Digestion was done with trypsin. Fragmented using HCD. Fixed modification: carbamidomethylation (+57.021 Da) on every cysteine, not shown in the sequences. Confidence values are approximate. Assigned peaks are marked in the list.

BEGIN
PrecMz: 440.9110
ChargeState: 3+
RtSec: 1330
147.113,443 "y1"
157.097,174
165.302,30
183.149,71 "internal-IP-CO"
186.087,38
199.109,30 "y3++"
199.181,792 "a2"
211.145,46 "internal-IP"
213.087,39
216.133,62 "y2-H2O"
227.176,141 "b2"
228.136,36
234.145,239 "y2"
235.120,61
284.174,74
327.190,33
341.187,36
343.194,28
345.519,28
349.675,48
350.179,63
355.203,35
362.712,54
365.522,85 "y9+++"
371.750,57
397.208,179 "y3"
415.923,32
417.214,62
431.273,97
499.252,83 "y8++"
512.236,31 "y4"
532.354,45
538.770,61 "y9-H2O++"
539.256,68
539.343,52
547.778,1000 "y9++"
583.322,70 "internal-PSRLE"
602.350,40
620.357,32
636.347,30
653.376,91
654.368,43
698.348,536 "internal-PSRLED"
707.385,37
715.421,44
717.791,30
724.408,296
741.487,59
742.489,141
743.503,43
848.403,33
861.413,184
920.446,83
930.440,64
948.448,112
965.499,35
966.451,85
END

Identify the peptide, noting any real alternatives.
IIPSRLEDYSK
Confidence: 99%